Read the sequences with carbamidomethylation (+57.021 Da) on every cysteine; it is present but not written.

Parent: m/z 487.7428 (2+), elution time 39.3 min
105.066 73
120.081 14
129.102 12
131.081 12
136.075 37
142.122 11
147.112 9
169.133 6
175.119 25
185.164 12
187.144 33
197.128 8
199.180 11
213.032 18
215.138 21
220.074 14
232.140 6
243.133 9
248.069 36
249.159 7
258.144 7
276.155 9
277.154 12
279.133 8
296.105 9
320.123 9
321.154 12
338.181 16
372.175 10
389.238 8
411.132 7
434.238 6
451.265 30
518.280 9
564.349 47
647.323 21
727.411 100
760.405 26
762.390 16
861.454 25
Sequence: SCYLLYR
Assignment confidence: almost certain
PTMs: only the fixed ones
Elemental formula: C44H67N11O12S
Share of listed intensity explained: 46%
Backbone bonds with an ion: 5 of 6
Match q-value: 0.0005
Protein match: Twinfilin (LOC116298198, A0A6P8I3L8)
Location: 65-71
Assigned peaks:
175.12,y1
338.18,y2
451.27,y3
564.35,y4
727.41,y5
248.07,b2
411.13,b3
321.15,y2-NH3
434.24,y3-NH3
220.07,a2
249.16,YL-CO internal
277.15,YL internal
136.08,Imm-Y

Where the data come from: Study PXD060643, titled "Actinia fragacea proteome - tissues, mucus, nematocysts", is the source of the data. Sampled organism(s): Actinia fragacea. Conditions of this sample: material: nematocysts; extract: SDT buffer protein extract, trypsin digest. Digestion of the proteins employed trypsin. Acquisition was done on Q Exactive HF.